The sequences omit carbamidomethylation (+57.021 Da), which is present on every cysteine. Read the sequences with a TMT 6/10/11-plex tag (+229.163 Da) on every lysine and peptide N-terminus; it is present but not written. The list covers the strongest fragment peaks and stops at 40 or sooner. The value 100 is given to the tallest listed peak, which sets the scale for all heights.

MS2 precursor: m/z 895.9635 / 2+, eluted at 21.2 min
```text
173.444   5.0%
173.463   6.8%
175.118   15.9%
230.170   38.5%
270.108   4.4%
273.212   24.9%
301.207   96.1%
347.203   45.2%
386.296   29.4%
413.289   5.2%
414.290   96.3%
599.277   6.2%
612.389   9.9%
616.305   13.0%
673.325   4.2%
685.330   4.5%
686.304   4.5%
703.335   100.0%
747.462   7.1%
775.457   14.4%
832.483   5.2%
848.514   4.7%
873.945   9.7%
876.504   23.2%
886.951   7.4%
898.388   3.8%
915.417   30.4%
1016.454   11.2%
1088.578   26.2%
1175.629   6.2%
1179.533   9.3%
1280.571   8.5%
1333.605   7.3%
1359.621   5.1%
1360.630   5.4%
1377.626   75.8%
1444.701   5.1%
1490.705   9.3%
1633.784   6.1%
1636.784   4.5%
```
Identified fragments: y1 at 175.118; cleaved tag at 230.170; PGD internal at 270.108; a1 at 273.212; b1 at 301.207; y3 at 347.203; a2 at 386.296; b2 at 414.290; y6-NH3 at 599.277; b4 at 612.389; y6 at 616.305; y7-H2O at 685.330; y7-NH3 at 686.304; y7 at 703.335; a5 at 747.462; b5 at 775.457; b6 at 876.504; precursor-H2O(2+) at 886.951; y9-NH3 at 898.388; y9 at 915.417; y10 at 1016.454; b8 at 1088.578; y11 at 1179.533; y12 at 1280.571; y13-H2O at 1359.621; y13-H2O isotope at 1360.630; y13 at 1377.626; b12 at 1444.701; y14 at 1490.705
Top candidate: ALPTYTPDSPGDATR [probable]
Modified residues: only the fixed ones
Calculated mass: 1789.9049 Da
Precursor error: +4.2 ppm
Explained intensity: 92%
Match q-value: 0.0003

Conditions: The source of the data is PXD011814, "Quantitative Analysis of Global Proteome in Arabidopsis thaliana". The material is from Arabidopsis thaliana. Conditions of this sample: material: seedling. Proteins were subjected to digestion with trypsin. Run on Q Exactive, fragmented with HCD.